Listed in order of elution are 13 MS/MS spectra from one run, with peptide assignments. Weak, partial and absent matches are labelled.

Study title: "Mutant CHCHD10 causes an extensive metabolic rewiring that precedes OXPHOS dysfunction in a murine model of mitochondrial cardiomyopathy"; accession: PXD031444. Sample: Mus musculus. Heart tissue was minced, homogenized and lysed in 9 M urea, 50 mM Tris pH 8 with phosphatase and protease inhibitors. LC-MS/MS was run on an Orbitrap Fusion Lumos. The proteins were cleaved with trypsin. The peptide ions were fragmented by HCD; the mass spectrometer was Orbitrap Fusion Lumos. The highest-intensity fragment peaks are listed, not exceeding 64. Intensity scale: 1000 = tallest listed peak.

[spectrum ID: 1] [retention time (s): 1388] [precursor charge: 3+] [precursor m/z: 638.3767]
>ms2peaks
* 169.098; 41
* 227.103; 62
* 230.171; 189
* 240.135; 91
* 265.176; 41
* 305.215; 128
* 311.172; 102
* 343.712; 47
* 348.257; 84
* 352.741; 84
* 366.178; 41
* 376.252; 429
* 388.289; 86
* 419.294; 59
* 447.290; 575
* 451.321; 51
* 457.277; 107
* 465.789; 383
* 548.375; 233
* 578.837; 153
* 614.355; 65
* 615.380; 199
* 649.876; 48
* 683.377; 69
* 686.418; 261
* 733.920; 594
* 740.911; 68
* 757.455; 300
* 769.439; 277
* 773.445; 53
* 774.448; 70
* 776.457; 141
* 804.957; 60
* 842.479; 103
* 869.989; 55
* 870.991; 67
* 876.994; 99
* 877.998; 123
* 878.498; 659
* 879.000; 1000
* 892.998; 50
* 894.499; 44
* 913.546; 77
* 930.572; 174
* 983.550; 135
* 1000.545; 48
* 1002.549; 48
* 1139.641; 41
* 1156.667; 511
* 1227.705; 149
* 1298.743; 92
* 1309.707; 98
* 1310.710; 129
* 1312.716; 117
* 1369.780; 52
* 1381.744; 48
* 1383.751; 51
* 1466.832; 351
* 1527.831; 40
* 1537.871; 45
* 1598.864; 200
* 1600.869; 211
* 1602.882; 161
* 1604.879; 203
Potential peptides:
1. [TMTpro]-AAPAAAPEPERPK[TMTpro] (confident)
Molecular formula: C73[13C]14H143N19[15N]4O24 | Mass error: +2.9 ppm
Annotation: 733.92: y11(2+), 447.29: b2, 1156.67: y7, 376.25: b1, 465.79: y5(2+), 1466.83: y11, 757.46: b6, 769.44: y12(2+), 686.42: b5, 548.38: y2, 615.38: b4, 930.57: y5, 578.84: y7(2+), 1227.71: y8, 983.55: b8, 305.22: intact tag, 457.28: y5-NH3(2+), 311.17: internal APAA, 1298.74: y9, 240.14: internal APA, 348.26: a1, 352.74: y3(2+), 913.55: y5-NH3, 683.38: b11(2+), 614.36: y8(2+), 227.10: internal PE, 419.29: a2, 1369.78: y10, 451.32: y1, 649.88: y9(2+), 1537.87: y12, 169.10: internal AP, 1139.64: y7-NH3

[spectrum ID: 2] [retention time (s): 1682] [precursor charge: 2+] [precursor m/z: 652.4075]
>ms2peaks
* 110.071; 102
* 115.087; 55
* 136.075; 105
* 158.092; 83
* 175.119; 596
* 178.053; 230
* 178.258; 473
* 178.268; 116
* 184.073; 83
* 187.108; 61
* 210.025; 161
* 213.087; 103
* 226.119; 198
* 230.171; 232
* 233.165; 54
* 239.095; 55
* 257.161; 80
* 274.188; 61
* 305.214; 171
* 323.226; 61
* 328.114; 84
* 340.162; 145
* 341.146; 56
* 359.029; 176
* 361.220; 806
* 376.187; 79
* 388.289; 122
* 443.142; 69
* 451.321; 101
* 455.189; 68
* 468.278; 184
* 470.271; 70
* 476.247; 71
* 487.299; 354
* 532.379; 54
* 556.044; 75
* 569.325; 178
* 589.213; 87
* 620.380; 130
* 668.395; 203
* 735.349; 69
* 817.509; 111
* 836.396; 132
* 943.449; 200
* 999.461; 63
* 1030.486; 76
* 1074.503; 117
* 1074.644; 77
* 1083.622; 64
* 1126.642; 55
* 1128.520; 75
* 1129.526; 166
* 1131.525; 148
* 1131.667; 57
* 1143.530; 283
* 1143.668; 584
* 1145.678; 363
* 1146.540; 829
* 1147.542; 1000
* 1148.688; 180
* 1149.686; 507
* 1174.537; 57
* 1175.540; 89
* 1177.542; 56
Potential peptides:
1. K[TMTpro]VGIDNVVR (possible)
2. [TMTpro]-KVGIDNVVR (unlikely)
Annotation (top candidate): 175.12: y1, 487.30: y4, 305.21: intact tag, 817.51: b5, 158.09: y1-NH3, 257.16: y2-NH3, 470.27: y4-NH3, 274.19: y2, 532.38: b2

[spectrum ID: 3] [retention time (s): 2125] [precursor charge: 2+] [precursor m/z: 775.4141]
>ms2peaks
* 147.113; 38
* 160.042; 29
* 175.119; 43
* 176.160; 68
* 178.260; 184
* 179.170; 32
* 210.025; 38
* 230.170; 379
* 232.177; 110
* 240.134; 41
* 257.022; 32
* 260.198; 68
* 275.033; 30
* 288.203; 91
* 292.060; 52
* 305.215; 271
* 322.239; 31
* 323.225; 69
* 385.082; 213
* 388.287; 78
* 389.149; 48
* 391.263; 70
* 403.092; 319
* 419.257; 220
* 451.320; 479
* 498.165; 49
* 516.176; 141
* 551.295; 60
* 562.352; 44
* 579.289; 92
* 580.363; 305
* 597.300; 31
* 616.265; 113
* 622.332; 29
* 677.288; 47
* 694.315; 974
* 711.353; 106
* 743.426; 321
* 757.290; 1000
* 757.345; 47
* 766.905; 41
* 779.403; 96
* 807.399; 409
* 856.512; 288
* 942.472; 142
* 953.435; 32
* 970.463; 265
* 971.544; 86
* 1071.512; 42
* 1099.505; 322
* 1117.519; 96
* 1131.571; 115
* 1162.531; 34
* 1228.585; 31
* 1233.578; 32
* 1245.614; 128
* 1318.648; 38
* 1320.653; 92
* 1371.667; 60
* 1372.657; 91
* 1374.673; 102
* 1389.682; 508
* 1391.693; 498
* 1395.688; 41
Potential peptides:
1. [TMTpro]-NC[Carbamidomethyl]DLYEK[TMTpro] (confident)
Molecular formula: C55[13C]14H110N12[15N]4O21S | Mass error: +2.1 ppm
Annotation: 694.32: b3, 451.32: y1, 807.40: b4, 1099.51: b6, 743.43: y3, 580.36: y2, 856.51: y4, 305.22: intact tag, 970.46: b5, 419.26: b1, 942.47: a5, 1131.57: y6, 779.40: a4, 579.29: b2, 971.54: y5, 391.26: a1, 551.30: a2, 389.15: internal C[Carbamidomethyl]DL, 677.29: b3-NH3, 562.35: y2-H2O, 1071.51: a6, 766.91: precursor-NH3(2+), 953.44: b5-NH3

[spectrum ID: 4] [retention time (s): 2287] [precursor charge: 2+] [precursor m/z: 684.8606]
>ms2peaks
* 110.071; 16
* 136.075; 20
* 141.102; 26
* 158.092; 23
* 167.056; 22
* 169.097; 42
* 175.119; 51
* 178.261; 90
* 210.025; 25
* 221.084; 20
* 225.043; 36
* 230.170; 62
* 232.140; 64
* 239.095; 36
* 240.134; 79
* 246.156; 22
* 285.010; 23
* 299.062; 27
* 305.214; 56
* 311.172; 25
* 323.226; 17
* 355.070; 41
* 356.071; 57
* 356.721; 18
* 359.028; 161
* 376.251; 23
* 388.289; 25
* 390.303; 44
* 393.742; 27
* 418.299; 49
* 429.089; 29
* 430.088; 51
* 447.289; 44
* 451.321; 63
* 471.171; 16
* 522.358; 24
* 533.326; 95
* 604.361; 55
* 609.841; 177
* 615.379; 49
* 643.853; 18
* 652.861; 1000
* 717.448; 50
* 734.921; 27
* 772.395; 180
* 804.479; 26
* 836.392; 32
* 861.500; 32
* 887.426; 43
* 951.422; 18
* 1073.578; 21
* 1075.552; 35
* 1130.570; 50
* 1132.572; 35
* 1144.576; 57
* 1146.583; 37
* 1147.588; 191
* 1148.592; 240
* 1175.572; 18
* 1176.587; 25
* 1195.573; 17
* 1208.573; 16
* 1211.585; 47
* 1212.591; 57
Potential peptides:
1. [TMTpro]-IDALSGM[Oxidation]EGR (probable)
Molecular formula: C50[13C]7H98N14[15N]2O20S | Mass error: +2.0 ppm
Annotation: 652.86: precursor-CH4SO(2+), 772.40: y8-CH4SO, 533.33: b2, 232.14: y2, 305.21: intact tag, 604.36: b3, 175.12: y1, 717.45: b4, 418.30: b1, 390.30: a1, 887.43: y9-CH4SO, 861.50: b6, 836.39: y8, 804.48: b5, 1176.59: b9-H2O, 158.09: y1-NH3, 1073.58: b8-CH4SO, 951.42: y9

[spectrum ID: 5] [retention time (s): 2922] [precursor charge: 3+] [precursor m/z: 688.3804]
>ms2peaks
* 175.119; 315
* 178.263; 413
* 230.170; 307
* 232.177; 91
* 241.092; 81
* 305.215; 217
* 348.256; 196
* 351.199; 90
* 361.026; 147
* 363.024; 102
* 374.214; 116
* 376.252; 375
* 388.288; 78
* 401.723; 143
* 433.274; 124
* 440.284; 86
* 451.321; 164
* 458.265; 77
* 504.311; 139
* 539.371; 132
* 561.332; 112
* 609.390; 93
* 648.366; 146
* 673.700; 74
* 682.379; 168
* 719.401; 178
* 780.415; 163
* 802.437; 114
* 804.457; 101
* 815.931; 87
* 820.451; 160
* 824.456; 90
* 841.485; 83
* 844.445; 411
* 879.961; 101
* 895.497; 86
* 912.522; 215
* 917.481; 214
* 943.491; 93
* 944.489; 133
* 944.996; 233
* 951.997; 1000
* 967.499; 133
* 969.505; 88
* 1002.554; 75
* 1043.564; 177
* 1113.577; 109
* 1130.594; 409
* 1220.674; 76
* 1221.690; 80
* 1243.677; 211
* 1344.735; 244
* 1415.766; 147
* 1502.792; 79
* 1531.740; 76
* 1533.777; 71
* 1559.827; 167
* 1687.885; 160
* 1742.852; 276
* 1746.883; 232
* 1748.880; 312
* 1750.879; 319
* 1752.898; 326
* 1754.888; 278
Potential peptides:
1. [TMTpro]-ITEGDLSQLTASIRAPS (confident)
Molecular formula: C82[13C]7H152N22[15N]2O31 | Mass error: -1.8 ppm
Annotation: 1130.59: y11, 1344.74: b10-H2O, 305.22: intact tag, 1243.68: y12, 1043.56: y10, 682.38: precursor-H2O(3+), 820.45: b5, 1415.77: y14, 401.72: y8(2+), 802.44: y8, 1113.58: y11-NH3, 351.20: y7(2+), 895.50: b14(2+), 1502.79: b12-H2O, 458.27: y9(2+), 1002.55: b7-H2O

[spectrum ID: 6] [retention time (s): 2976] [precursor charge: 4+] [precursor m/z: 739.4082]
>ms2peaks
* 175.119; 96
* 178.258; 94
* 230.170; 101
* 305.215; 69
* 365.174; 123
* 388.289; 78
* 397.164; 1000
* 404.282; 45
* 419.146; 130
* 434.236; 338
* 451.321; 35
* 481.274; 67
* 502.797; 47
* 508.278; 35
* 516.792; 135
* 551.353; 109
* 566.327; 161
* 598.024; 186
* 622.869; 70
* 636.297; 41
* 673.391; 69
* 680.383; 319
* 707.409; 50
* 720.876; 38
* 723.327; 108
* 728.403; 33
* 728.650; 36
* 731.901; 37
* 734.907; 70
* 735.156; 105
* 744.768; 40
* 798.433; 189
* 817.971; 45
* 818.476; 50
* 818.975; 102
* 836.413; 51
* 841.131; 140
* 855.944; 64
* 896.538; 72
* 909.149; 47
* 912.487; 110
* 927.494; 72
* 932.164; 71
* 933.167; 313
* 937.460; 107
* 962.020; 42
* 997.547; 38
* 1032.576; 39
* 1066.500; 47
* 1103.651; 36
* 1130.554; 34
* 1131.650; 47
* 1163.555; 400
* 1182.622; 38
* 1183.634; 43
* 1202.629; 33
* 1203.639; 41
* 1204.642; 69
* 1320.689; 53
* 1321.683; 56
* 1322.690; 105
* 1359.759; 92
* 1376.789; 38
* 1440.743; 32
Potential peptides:
1. [TMTpro]-AREATQAVLDK[TMTpro]PETLSSDASTR (confident)
Molecular formula: C112[13C]14H214N32[15N]4O44 | Mass error: +2.4 ppm
Annotation: 1163.56: y11, 434.24: y4, 680.38: b10(2+), 798.43: y12(2+), 598.02: b11(3+), 566.33: b8(2+), 841.13: b18(3+), 516.79: b7(2+), 912.49: y14(2+), 723.33: y7, 937.46: y9, 735.16: precursor-NH3(4+), 175.12: y1, 1359.76: b10, 896.54: b11(2+), 622.87: b9(2+), 734.91: precursor-H2O(4+), 305.22: intact tag, 673.39: b13(3+), 481.27: b6(2+), 855.94: y13(2+), 836.41: y8, 1066.50: y10, 1131.65: b8, 962.02: y15(2+), 636.30: y6, 744.77: b15(3+), 1032.58: b7, 997.55: y16(2+), 1103.65: a8, 508.28: b7-NH3(2+)

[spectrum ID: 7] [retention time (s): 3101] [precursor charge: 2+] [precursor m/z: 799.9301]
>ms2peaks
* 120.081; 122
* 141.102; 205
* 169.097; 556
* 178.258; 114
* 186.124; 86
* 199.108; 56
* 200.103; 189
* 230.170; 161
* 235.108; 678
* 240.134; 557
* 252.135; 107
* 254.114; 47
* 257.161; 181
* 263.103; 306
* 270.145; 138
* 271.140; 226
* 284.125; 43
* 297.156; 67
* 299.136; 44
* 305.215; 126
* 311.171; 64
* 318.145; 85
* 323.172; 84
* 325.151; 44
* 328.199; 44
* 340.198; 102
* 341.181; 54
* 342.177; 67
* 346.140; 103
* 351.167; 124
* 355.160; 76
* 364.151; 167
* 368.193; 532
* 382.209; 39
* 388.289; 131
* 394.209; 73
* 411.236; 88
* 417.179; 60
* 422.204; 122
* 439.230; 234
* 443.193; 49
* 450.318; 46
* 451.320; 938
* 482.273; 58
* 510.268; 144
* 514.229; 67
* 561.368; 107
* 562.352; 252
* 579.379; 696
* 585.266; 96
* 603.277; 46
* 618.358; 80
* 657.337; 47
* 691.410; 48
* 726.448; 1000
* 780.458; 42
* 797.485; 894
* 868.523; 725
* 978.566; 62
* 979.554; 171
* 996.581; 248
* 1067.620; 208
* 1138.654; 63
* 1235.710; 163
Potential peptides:
1. DFTPAAQAAFQK[TMTpro] (confident)
Molecular formula: C67[13C]7H112N16[15N]2O21 | Mass error: +2.0 ppm
Annotation: 726.45: y3, 451.32: y1, 797.49: y4, 868.52: y5, 579.38: y2, 235.11: a2, 240.13: internal PAA, 169.10: internal PA, 368.19: internal PAAQ, 263.10: b2, 562.35: y2-NH3, 996.58: y6, 439.23: internal PAAQA, 271.14: internal AAQ, 1067.62: y7, 141.10: internal PA-CO, 200.10: internal AQ, 979.55: y6-NH3, 364.15: b3, 1235.71: y9, 510.27: internal PAAQAA, 270.15: internal TPA, 305.22: intact tag, 120.08: imm. F, 252.14: internal TPA-H2O, 561.37: y2-H2O, 346.14: b3-H2O, 585.27: b6-H2O, 618.36: y9(2+), 342.18: internal AAQA, 514.23: b5-H2O, 1138.65: y8, 199.11: internal TP, 341.18: internal TPAA, 443.19: b4-H2O, 603.28: b6, 780.46: y4-NH3

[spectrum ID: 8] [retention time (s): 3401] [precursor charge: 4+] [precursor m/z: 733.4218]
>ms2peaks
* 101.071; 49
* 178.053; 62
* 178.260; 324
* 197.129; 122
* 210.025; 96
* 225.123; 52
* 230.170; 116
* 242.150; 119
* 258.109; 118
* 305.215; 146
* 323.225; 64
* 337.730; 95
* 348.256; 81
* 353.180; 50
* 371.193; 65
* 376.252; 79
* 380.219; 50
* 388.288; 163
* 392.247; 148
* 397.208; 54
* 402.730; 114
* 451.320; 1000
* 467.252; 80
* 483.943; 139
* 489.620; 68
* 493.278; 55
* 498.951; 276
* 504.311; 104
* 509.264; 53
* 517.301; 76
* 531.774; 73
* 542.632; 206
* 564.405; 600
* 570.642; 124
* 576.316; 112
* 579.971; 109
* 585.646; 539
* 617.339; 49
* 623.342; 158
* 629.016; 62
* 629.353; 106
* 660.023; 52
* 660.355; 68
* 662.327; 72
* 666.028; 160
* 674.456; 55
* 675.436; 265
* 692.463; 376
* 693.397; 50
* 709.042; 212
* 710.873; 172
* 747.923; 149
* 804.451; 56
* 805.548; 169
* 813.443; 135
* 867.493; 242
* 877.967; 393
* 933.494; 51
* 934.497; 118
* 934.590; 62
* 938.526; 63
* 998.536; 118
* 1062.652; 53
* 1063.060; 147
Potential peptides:
1. [TMTpro]-TIYK[TMTpro]LEEQLHNEMQLK[TMTpro] isolated at M+1 (possible)
Annotation: 451.32: y1, 564.41: y2, 692.46: y3, 675.44: y3-NH3, 305.22: intact tag, 371.19: internal EQL, 804.45: y14(3+), 674.46: y3-H2O, 353.18: internal EQL-H2O, 101.07: imm. Q

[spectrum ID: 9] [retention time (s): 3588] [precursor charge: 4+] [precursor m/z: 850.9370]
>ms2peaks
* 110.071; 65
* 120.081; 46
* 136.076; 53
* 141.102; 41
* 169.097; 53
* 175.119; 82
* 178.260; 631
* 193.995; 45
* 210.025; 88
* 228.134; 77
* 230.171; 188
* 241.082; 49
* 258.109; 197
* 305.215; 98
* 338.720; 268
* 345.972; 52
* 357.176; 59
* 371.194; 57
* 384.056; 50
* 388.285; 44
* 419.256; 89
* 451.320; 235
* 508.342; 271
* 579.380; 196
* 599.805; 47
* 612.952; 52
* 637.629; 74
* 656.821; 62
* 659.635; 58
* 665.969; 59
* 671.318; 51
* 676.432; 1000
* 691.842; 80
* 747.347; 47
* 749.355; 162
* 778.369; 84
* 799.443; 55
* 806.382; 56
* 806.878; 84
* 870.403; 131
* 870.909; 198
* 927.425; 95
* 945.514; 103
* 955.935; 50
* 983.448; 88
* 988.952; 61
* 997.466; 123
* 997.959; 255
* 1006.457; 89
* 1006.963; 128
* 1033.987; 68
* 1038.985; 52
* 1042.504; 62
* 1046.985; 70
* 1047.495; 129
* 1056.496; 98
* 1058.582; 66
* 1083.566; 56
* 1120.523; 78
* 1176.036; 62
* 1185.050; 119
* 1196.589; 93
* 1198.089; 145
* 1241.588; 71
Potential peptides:
1. [TMTpro]-GGPPGQFHDNAN[Deamidated]GGQNGTVQEIMIPAGK[TMTpro] (likely)
2. [TMTpro]-GGPPGQFHDN[Deamidated]ANGGQNGTVQEIMIPAGK[TMTpro] (unlikely)
Annotation (top candidate): 676.43: y4, 508.34: y2, 338.72: y4(2+), 997.96: b18-NH3(2+), 451.32: y1, 870.91: b15(2+) iso1, 258.11: internal QE, 579.38: y3, 749.36: b12(2+), 870.40: b15(2+), 1047.50: b19-NH3(2+), 1006.96: b18(2+) iso1, 997.47: b18-H2O(2+), 945.51: b7, 305.22: intact tag, 927.43: b16(2+), 1006.46: b18(2+), 419.26: b2, 806.88: b14(2+) iso1, 691.84: b11(2+), 228.13: internal VQ, 1046.99: b19-H2O(2+), 110.07: imm. H, 1176.04: b21-NH3(2+), 357.18: internal VQE, 371.19: internal QEI, 806.38: b14(2+), 169.10: internal PA, 955.94: b17(2+), 120.08: imm. F, 141.10: internal PA-CO

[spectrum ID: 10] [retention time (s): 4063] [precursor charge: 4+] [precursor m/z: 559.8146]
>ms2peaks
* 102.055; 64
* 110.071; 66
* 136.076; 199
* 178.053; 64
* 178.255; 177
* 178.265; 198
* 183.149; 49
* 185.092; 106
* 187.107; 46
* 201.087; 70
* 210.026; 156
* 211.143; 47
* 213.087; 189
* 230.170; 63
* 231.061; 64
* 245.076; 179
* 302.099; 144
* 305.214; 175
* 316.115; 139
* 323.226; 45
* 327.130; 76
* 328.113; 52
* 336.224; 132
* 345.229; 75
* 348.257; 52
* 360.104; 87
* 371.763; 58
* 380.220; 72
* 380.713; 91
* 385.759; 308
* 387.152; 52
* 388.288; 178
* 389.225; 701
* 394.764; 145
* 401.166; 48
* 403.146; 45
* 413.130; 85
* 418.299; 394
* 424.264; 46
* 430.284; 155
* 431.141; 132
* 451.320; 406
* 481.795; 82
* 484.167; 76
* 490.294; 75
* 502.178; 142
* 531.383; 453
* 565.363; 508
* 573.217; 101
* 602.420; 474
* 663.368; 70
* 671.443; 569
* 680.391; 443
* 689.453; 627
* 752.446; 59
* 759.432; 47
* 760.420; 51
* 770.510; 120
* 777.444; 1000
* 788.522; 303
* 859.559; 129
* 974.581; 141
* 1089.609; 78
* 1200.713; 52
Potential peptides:
1. [TMTpro]-LIASVADDEAAVPN[Deamidated]NK[TMTpro] (probable)
Molecular formula: C85[13C]14H164N20[15N]4O33 | Mass error: +2.2 ppm
Annotation: 777.44: y4, 389.23: y4(2+), 689.45: b4, 671.44: b4-H2O, 565.36: y2, 602.42: b3, 531.38: b2, 680.39: y3, 451.32: y1, 418.30: b1, 788.52: b5, 213.09: internal PN[Deamidated], 245.08: internal DE, 305.21: intact tag, 302.10: internal ADD, 974.58: b7, 316.12: internal DEA, 431.14: internal ADDE, 859.56: b6, 770.51: b5-H2O, 185.09: internal PN[Deamidated]-CO, 380.71: y4-NH3(2+), 360.10: internal DDE, 1089.61: b8, 327.13: internal PN[Deamidated]N, 663.37: y3-NH3, 201.09: internal EA, 102.06: imm. E, 231.06: internal DD, 387.15: internal DEAA, 760.42: y4-NH3, 401.17: internal VADD, 759.43: y4-H2O, 187.11: internal SV

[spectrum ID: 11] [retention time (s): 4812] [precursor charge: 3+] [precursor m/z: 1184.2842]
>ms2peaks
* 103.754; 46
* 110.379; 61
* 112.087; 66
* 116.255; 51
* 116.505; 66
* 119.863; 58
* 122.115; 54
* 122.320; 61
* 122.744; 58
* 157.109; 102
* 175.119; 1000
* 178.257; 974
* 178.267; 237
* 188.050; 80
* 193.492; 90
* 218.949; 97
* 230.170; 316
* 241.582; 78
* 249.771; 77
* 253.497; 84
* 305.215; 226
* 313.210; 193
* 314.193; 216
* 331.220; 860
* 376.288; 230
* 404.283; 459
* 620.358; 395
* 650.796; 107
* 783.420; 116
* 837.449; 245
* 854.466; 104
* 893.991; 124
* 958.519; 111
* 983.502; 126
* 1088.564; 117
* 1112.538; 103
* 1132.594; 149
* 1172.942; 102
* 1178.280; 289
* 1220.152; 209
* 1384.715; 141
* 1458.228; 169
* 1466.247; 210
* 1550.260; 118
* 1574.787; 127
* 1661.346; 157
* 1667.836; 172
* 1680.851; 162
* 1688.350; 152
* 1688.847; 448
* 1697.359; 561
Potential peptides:
1. [TMTpro]-VTDYAEEK[TMTpro]EIQ[Deamidated]SSNLETAMSVIGDRR (possible)
2. [TMTpro]-VTDYAEEK[TMTpro]EIQSSN[Deamidated]LETAMSVIGDRR (unlikely)
3. [TMTpro]-VTDYAEEK[TMTpro]EIQSSNLETAMSVIGDRR isolated at M+1 (unlikely)
Annotation (top candidate): 175.12: y1, 331.22: y2, 404.28: b1, 1688.85: b25(2+), 620.36: b3, 1178.28: precursor-H2O(3+), 837.45: b9(2+), 376.29: a1, 305.22: intact tag, 314.19: y2-NH3, 1466.25: y23(2+), 1220.15: y19(2+), 313.21: y2-H2O, 1384.72: y22(2+), 983.50: b6, 893.99: b10(2+), 1088.56: y10-NH3, 783.42: b4, 958.52: b11(2+), 854.47: b5, 1112.54: b7, 157.11: y1-H2O, 112.09: imm. R-NH3

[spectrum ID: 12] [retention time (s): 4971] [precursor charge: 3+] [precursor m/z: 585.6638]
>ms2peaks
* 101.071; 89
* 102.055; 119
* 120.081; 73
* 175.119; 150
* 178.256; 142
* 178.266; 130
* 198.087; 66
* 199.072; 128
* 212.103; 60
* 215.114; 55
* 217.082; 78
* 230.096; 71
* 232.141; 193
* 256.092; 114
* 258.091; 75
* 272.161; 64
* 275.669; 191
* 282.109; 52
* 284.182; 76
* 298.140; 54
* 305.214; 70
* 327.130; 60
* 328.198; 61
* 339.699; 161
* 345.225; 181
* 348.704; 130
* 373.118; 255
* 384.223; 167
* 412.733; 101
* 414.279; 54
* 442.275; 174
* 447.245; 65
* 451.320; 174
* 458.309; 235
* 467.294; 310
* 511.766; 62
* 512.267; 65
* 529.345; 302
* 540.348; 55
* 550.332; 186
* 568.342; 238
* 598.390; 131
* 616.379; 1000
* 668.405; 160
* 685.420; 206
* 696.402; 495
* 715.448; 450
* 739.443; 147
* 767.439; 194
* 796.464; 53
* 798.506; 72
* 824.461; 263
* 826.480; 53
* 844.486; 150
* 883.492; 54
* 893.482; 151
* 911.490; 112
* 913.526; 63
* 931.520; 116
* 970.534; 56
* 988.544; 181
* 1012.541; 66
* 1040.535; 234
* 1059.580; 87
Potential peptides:
1. [TMTpro]-LPHN[Deamidated]GSTGSTPLLR (possible)
Annotation: 824.46: b5, 767.44: b4, 988.54: y10, 384.22: b4(2+), 668.41: y6-H2O, 893.48: b6-H2O, 175.12: y1, 844.49: y8, 739.44: a4, 931.52: y9, 911.49: b6, 412.73: b5(2+), 305.21: intact tag, 1012.54: b7, 447.25: b6-H2O(2+), 970.53: y10-H2O, 883.49: a6, 796.46: a5, 826.48: y8-H2O

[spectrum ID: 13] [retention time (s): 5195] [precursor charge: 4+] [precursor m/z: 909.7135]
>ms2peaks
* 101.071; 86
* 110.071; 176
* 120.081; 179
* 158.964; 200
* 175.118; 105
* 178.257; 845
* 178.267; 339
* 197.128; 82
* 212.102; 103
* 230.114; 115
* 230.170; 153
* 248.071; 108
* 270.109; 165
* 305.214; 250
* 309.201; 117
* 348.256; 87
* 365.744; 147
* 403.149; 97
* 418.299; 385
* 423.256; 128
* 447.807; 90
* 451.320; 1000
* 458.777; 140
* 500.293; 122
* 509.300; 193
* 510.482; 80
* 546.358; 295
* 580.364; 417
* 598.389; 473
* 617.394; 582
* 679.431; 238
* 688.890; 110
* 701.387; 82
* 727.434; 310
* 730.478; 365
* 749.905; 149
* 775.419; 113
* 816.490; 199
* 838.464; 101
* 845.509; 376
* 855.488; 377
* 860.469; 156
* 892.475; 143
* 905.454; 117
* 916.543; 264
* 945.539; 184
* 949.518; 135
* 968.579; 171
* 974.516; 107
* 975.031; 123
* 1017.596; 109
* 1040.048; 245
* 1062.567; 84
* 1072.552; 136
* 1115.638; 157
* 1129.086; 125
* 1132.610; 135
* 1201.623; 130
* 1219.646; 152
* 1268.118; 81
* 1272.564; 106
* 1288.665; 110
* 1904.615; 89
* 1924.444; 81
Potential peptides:
1. [TMTpro]-IQAIDATDSC[Carbamidomethyl]IMDIGLDHM[Oxidation]VGLEHVEK[TMTpro] isolated at M+1 (likely)
2. [TMTpro]-IQAIDATDSC[Carbamidomethyl]IMDIGLDH[Oxidation]MVGLEHVEK[TMTpro] isolated at M+1 (unlikely)
Annotation (top candidate): 451.32: y1, 617.39: b3, 580.36: y2, 418.30: b1, 845.51: b5, 730.48: b4, 546.36: b2, 916.54: b6, 305.21: intact tag, 679.43: y3, 816.49: y4, 945.54: y5, 110.07: imm. H, 1115.64: y7, 860.47: y13-CH4SO(2+), 1219.65: b9, 749.91: y10(2+), 892.48: y13(2+), 1132.61: b8, 1017.60: b7, 248.07: internal SC[Carbamidomethyl], 403.15: internal DATD, 101.07: imm. Q